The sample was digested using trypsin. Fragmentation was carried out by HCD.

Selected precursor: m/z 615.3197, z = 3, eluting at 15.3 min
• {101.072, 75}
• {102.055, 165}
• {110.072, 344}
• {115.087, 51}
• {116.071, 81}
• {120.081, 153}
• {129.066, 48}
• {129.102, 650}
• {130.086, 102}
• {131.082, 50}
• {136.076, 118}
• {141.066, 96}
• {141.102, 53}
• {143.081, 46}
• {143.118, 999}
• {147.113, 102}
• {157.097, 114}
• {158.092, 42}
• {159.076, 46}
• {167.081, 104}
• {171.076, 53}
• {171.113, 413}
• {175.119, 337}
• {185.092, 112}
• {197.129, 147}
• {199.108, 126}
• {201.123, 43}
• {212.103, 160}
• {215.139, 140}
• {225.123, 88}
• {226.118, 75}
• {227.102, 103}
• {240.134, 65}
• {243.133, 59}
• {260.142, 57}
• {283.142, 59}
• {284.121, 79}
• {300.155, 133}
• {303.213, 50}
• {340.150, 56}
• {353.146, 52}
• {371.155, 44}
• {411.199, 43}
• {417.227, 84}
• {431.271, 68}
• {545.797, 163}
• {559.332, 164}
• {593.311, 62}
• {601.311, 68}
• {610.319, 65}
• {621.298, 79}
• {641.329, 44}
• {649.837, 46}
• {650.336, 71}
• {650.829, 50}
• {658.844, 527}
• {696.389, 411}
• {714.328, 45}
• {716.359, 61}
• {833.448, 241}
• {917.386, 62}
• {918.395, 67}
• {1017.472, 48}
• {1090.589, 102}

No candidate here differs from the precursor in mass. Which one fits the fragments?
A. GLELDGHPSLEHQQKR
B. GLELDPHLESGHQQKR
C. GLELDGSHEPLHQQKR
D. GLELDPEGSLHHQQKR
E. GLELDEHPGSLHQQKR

Pick D, GLELDPEGSLHHQQKR.

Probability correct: 0.99
Peaks accounted for: y1 +R = 175.119, y2 +K = 303.213, y3 +Q = 431.271, y4 +Q = 559.332, y5 +H = 696.389, y6 +H = 833.448, y6++ = 417.227, y9 +GSL = 1090.589, y9++ = 545.797, y10++ +E = 610.319, y11++ +P = 658.844, y12++ +D = 716.359, b2 +GL = 171.113, b3 +E = 300.155, y1-NH3 = 158.092, y10-H2O++ = 601.311, y11-H2O++ = 649.837, y11-NH3++ = 650.336, a2 = 143.118, internal-PE-CO = 199.108, internal-SL = 201.123, internal-LE-CO = 215.139, internal-LE-H2O = 225.123, internal-PE = 227.102, internal-LE = 243.133, internal-PEGS = 371.155, internal-PEGSLH = 621.298, imm Q = 101.072, imm E = 102.055, imm H = 110.072